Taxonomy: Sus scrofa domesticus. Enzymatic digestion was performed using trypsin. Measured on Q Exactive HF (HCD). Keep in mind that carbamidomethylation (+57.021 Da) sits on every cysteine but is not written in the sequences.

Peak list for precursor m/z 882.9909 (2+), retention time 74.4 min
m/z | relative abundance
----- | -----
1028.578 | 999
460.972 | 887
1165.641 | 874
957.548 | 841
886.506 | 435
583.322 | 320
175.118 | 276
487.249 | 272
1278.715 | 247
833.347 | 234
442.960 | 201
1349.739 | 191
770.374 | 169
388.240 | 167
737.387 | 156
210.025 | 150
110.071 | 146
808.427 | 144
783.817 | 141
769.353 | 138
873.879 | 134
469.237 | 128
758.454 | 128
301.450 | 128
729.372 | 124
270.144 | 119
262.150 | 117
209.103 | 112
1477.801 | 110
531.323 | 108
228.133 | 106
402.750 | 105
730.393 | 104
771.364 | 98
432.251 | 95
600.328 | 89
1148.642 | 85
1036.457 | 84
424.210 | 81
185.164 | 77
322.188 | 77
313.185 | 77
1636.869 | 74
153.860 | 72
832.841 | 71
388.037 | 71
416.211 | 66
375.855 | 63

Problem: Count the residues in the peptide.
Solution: Its length is 18 residues.

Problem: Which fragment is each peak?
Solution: 175.118 = y(1) +R, 262.150 = y(2) +S, 432.251 = y(4) +AV, 531.323 = y(5) +V, 758.454 = y(7) +QV, 886.506 = y(9) +GA, 957.548 = y(10) +A, 1028.578 = y(11) +A, 1165.641 = y(12) +H, 583.322 = y(12)++, 1278.715 = y(13) +L, 1349.739 = y(14) +A, 1477.801 = y(15) +Q, 416.211 = b(4), 487.249 = b(5) +A, 600.328 = b(6) +L, 737.387 = b(7) +H, 808.427 = b(8) +A, 730.393 = y(15)-H2O++, 270.144 = b(3)-H2O, 469.237 = b(5)-H2O, 209.103 = int. HA, 228.133 = int. VQ, 313.185 = int. QAL, 322.188 = int. ALH, 110.071 = H immonium

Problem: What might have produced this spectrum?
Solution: STVQALHAAGAQVVAVSR
Assignment confidence: secure, 99%
Could also be: none

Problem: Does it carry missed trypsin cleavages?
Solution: The peptide contains none.

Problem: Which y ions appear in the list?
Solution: y1, y2, y4, y5, y7, y9, y10, y11, y12, y13, y14 and y15.

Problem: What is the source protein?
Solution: L-xylulose reductase (A0A8D1S7P3), residues 22 to 39 (shared; other genes: 4).